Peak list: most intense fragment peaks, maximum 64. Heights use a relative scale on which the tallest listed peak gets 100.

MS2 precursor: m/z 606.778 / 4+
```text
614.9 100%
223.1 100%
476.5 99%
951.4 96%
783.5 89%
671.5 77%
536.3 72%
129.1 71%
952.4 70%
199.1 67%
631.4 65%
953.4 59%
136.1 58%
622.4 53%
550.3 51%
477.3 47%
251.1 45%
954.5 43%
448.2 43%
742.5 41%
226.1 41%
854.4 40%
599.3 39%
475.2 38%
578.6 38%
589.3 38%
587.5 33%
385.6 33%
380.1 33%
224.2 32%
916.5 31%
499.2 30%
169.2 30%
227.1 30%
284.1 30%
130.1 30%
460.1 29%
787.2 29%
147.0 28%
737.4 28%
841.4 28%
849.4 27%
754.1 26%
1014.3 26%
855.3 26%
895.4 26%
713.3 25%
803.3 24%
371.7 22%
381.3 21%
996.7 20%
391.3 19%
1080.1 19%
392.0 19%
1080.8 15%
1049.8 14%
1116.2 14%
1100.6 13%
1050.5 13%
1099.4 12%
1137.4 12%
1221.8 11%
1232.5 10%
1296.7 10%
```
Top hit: YHEHITNGFENMPAGFMGMLK
ID confidence: near certain, 99%
PTMs: none
Theoretical neutral mass: 2423.0861 Da
Intensity explained: 26%
Bonds covered: 8 of 20
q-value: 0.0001
Source protein: Prostaglandin reductase 1 (XELAEV_18006685mg, A0A974I3R1)
Position in protein: 311-331
Protein's organism: Xenopus laevis
Residues the ladder does not order: Y1-H4, I5-N7, G8-F9, N11-M12, G15-L20
Fragment matches:
```text
614.9 100% b10(2+)
223.1 100% n/a
476.5 99% n/a
951.4 96% y9
783.5 89% y7
671.5 77% n/a
536.3 72% n/a
129.1 71% y1-H2O
952.4 70% n/a
199.1 67% n/a
631.4 65% n/a
953.4 59% n/a
136.1 58% immonium Y
622.4 53% n/a
550.3 51% b9(2+)
477.3 47% n/a
251.1 45% n/a
954.5 43% n/a
448.2 43% n/a
742.5 41% n/a
226.1 41% n/a
854.4 40% y8
599.3 39% n/a
475.2 38% n/a
578.6 38% n/a
589.3 38% n/a
587.5 33% n/a
385.6 33% n/a
380.1 33% n/a
224.2 32% n/a
916.5 31% n/a
499.2 30% n/a
169.2 30% n/a
227.1 30% n/a
284.1 30% b4(2+)
130.1 30% n/a
460.1 29% n/a
787.2 29% n/a
147.0 28% y1
737.4 28% n/a
841.4 28% n/a
849.4 27% n/a
754.1 26% n/a
1014.3 26% n/a
855.3 26% y8+i
895.4 26% b7
713.3 25% n/a
803.3 24% n/a
371.7 22% n/a
381.3 21% n/a
996.7 20% n/a
391.3 19% b6(2+) or y3
1080.1 19% n/a
392.0 19% n/a
1080.8 15% n/a
1049.8 14% n/a
1116.2 14% n/a
1100.6 13% n/a
1050.5 13% n/a
1099.4 12% b9
1137.4 12% n/a
1221.8 11% n/a
1232.5 10% n/a
1296.7 10% n/a
```

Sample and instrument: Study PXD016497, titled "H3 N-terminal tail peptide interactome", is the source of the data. Taxon: Xenopus laevis. Protease: trypsin. Fragmentation: HCD; instrument: Orbitrap Fusion. Fragment tolerance: 0.5 m/z.